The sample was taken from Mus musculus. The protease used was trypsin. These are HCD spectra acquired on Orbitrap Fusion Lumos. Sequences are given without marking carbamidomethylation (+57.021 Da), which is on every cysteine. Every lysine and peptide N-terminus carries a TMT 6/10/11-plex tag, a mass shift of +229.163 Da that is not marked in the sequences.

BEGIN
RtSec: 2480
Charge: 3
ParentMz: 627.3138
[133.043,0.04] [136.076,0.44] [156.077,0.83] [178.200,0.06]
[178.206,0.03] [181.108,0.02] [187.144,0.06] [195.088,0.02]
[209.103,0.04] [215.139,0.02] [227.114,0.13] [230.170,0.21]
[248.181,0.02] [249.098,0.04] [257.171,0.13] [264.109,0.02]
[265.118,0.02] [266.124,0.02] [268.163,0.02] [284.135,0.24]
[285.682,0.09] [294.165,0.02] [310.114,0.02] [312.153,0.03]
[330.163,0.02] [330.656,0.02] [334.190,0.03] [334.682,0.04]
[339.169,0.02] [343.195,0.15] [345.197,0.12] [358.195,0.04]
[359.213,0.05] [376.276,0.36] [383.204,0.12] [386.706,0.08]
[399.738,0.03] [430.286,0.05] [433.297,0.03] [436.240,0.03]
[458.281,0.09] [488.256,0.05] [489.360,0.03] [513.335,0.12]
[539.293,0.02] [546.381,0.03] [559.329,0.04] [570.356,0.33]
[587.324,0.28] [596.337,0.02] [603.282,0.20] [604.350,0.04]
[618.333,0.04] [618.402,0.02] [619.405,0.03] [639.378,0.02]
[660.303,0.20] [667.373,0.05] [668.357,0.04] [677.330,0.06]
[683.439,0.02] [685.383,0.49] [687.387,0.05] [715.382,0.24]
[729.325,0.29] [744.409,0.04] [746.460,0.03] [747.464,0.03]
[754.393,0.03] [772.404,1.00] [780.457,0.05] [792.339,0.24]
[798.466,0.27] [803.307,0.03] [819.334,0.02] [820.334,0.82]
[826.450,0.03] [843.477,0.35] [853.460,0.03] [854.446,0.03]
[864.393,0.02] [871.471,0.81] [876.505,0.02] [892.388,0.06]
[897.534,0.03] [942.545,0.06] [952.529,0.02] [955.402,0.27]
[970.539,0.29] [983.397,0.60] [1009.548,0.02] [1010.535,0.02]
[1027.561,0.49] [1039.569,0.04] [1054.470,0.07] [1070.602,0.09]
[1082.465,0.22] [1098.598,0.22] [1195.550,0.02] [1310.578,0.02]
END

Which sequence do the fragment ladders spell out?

The precursor's neutral mass is 1878.920 Da, given m/z 627.3138 and charge 3+.

y series | from C-terminus | start H2O + H+ (19.018):
y1 376.276: +357.258 = K(+229.16)
y2 513.335: +137.059 = H
y3 570.356: +57.021 = G
y4 685.383: +115.027 = maybe D
y5 798.466: +113.083 = L/I
y6 897.534: +99.068 = V
The last y ion falls 982.39 short of MH+, which corresponds to a gap (residues unknown)

The b ions, taken from the N-terminus, build up from a proton (1.007):
b1 359.213: +358.206 = E with the terminal +229.16
b2 488.256: +129.043 = E
b3 603.282: +115.026 = D
b4 660.303: +57.021 = G
b5 820.334: +160.031 = C(+57.02)
b6 983.397: +163.063 = Y
b7 1082.465: +99.068 = V
b8 1195.550: +113.085 = L/I
b9 1310.578: +115.028 = maybe D
From the last b ion up to MH+ less water: 551.34 = a gap (residues unknown)

These singly charged ions give only part of the sequence: EEDGCYVL[115.028 Da]GHK. I and L are not distinguished.

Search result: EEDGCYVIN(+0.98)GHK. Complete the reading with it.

N(+0.98) weighs 115.027, for the gap of 115.028.
The peptide's calculated mass is 1878.919 Da.

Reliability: 99%
Matched peaks: 133.043 is immonium C(cam) | 136.076 is immonium Y | 230.170 is tag ion | 257.171 is y2++ | 285.682 is y3++ | 310.114 is N(+0.98)GH internal | 334.682 is y4-NH3++ | 343.195 is y4++ | 359.213 is b1+ | 376.276 is y1+ | 399.738 is y5++ | 488.256 is b2+ | 513.335 is y2+ | 570.356 is y3+ | 603.282 is b3+ | 660.303 is b4+ | 667.373 is y4-H2O+ | 668.357 is y4-NH3+ | 685.383 is y4+ | 792.339 is a5+ | 798.466 is y5+ | 820.334 is b5+ | 897.534 is y6+ | 955.402 is a6+ | 983.397 is b6+ | 1054.470 is a7+ | 1082.465 is b7+ | 1195.550 is b8+ | 1310.578 is b9+